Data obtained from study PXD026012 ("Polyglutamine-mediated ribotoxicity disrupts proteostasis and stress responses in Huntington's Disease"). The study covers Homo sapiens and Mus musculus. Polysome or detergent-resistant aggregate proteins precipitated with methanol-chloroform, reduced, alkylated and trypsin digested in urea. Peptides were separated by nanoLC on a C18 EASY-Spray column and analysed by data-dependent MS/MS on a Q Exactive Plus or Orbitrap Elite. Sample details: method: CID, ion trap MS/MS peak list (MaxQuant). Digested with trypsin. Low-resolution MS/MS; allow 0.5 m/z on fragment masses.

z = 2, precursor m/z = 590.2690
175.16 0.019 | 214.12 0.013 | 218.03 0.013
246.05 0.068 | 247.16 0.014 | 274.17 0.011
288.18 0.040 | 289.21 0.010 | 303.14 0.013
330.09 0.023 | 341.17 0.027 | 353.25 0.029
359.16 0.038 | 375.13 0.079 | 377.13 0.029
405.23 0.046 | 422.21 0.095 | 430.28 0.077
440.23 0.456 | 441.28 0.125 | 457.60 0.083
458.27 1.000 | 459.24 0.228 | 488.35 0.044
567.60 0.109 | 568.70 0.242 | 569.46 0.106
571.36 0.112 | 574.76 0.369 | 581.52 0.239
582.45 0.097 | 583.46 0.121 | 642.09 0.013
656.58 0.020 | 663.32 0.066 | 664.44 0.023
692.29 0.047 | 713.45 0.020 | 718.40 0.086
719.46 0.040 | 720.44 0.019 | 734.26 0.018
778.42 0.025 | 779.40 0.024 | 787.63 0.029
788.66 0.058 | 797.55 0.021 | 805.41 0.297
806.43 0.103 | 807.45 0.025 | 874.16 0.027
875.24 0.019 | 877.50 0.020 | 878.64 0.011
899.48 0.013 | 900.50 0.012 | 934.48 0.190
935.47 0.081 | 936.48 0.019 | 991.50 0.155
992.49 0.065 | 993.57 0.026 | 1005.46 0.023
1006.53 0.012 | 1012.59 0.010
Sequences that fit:
1) (cam)-MGESDDSILR (confidence 80%)
2) M(cam)GESDDSILR (confidence 10%)
The peaks do not settle the modification site.
Neutral mass: 1178.523 Da
Interpreted peaks for the first candidate: 175.16 y1 | 246.05 b2 | 288.18 y2 | 375.13 b3 | 488.35 y4 | 581.52 precursor-H2O++ | 692.29 b6 | 718.40 y6 | 719.46 y6 isotope | 805.41 y7 | 806.43 y7 isotope | 934.48 y8 | 935.47 y8 isotope | 991.50 y9 | 992.49 y9 isotope | 1005.46 b9 | 1006.53 b9 isotope